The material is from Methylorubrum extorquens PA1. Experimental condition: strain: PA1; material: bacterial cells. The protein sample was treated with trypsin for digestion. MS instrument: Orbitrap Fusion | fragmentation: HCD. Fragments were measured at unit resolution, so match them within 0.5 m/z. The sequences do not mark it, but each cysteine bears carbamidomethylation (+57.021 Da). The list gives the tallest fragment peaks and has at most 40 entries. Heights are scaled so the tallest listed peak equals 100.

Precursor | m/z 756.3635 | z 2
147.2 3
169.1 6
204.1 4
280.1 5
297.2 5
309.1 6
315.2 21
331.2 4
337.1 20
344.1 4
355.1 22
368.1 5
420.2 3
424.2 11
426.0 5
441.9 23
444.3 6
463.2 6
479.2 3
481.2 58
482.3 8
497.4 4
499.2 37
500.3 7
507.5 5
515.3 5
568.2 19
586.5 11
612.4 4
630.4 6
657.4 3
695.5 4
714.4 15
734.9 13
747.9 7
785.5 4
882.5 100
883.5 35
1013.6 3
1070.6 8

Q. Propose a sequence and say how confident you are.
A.
  (-17.03)-QVSGSGMPAGAAAEPAK [99%]

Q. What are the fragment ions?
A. 882.5 y10, 481.2 b6-18, 499.2 b6, 883.5 y10 M+1, 441.9 y10(2+), 355.1 b4, 315.2 y3, 337.1 b4-18, 568.2 y6-18, 714.4 y8, 424.2 b5-18, 586.5 y6, 1070.6 y12, 500.3 b6 M+1, 630.4 b7, 444.3 y4, 515.3 y5, 507.5 y11(2+), 297.2 y3-18, 280.1 b3-18, 785.5 y9, 497.4 y5-18, 612.4 b7-18, 147.2 y1, 1013.6 y11, 657.4 y7

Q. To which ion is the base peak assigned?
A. The peak at m/z 882.5 is assigned to y10, which represents the last 10 residues (PAGAAAEPAK), charge 1+.

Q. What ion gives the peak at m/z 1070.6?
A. The ion y12 accounts for m/z 1070.6: the last 12 residues (GMPAGAAAEPAK), charge 1+.

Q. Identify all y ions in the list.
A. y1, y3, y4, y5, y6, y7, y8, y9, y10, y11 and y12.

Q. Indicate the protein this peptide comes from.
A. Cytochrome b (BK022_01660, A0A1S1P505), residues 412 to 428; it is shared, with other genes numbering 1.